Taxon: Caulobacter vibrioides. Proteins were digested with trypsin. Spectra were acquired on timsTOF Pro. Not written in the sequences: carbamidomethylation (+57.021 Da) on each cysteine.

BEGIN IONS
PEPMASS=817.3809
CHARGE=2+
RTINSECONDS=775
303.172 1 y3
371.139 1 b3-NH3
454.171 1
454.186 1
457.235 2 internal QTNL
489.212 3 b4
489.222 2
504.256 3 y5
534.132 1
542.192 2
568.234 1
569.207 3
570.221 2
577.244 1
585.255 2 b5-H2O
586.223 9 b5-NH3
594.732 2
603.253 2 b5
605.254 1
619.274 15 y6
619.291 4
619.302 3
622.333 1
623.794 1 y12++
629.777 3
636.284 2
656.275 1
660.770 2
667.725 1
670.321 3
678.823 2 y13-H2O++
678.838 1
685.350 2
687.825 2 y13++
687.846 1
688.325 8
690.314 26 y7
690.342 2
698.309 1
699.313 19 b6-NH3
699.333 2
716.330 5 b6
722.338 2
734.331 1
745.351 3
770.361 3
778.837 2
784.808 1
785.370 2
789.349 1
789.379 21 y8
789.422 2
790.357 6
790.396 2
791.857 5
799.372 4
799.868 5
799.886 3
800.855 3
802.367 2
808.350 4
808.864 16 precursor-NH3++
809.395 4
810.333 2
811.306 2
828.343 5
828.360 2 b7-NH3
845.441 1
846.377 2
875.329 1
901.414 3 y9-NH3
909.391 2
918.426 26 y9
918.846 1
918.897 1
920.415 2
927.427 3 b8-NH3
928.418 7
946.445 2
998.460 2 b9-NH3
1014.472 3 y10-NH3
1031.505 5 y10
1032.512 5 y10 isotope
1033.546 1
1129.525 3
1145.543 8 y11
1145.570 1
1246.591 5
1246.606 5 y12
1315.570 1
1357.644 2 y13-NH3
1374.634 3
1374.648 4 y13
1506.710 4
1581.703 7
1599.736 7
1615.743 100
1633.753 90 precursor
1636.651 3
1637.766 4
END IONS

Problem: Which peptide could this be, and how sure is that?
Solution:
* QMQTNLEVADNSGAR (99%)